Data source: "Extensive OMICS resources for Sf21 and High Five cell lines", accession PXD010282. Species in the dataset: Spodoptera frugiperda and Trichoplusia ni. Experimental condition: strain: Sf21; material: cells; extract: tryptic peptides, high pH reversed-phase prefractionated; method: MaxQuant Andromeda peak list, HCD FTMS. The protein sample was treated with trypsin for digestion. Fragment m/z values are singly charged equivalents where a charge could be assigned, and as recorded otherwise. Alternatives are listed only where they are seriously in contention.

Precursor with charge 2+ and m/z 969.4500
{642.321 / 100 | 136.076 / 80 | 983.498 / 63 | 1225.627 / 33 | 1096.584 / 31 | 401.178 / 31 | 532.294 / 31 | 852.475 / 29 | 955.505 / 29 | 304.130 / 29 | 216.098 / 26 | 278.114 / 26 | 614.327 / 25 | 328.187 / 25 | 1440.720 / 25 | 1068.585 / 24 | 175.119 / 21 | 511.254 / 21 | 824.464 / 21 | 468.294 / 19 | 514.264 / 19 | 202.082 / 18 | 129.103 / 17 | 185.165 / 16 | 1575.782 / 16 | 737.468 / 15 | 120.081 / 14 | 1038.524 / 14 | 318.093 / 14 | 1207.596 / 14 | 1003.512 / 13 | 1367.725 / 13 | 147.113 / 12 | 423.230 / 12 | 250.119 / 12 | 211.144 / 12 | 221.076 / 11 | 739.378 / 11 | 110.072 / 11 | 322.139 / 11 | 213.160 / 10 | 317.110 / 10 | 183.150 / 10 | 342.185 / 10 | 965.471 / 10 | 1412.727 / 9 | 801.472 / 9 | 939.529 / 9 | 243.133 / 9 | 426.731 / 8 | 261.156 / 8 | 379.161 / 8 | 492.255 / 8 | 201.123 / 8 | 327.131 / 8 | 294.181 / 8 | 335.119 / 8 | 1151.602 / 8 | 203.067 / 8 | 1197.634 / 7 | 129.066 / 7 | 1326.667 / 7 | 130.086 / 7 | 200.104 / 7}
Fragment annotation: 221.076 y(2) +SD, 335.119 y(3) +N, 401.178 b(3) +RED, 514.264 b(4) +L, 642.321 b(5) +Q, 739.378 b(6) +P, 983.498 b(8) +LM, 492.255 b(8)²⁺, 1096.584 b(9) +L, 1225.627 b(10) +E, 1326.667 b(11) +T, 1440.720 b(12) +N, 203.067 y(2)-H2O, 317.110 y(3)-H2O, 318.093 y(3)-NH3, 614.327 a(5), 955.505 a(8), 1068.585 a(9), 1197.634 a(10), 1412.727 a(12), 183.150 int PL-CO, 202.082 int NS, 211.144 int PL, 216.098 int TN, 243.133 int LE, 250.119 int NY-CO, 278.114 int NY, 342.185 int PLM, 379.161 int TNY, 136.076 immonium Y
Candidates, best first:
#1 REDLQPLMLETNYNSD, confident, 99%
Calculated mass: 1936.8837 Da
Protein match: Protein GPR107 isoform X1 (LOC118265858, A0A9R0E648)
Observed mass: 1936.885 Da
Order not fixed by the main ion series: R1-D3, L7-M8, S15-D16